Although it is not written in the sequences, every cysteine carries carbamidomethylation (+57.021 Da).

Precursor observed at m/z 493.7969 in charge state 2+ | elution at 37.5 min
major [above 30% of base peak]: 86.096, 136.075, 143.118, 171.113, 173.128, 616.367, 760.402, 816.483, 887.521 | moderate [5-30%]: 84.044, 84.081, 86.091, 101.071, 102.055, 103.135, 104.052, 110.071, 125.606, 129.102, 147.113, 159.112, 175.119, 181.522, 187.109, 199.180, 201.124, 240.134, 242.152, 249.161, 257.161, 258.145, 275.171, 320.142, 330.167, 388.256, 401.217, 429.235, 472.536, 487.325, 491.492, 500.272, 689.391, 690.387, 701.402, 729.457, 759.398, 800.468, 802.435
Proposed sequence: VASIEVIQK (99%)
PTMs: none | Calculated monoisotopic mass: 985.5808 Da | Intensity explained: 70% | Backbone bonds with an ion: 8 of 8 | From protein: EF hand domain-containing protein (TGME49_216620, A0A125YJZ8) | Taxon: Toxoplasma gondii | Observed mass: 985.579 Da | Order not fixed by the main ion series: none
What each peak is:
y1 147.113
y2 275.171
y3 388.256
y4 487.325
y5 616.367
y6 729.457
y7 816.483
y8 887.521
b2 171.113
b3 258.145
b5 500.272
y1-H2O 129.102
y2-H2O 257.161
b3-H2O 240.134
a2 143.118
int. SI-CO 173.128
int. SI 201.124
int. IQ 242.152
int. SIE 330.167
int. SIEV 429.235
Imm-E-H2O 84.044
Imm-K-NH3 84.081
Imm-L/I 86.096
Imm-Q 101.071
Imm-E 102.055

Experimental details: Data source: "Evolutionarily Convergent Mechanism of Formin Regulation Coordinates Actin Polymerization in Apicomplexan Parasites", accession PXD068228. Species of origin: Toxoplasma gondii ME49. Recorded for this sample: strain: ME49; extract: in-gel tryptic digest. The protease here was trypsin. Spectrometer: Orbitrap Eclipse.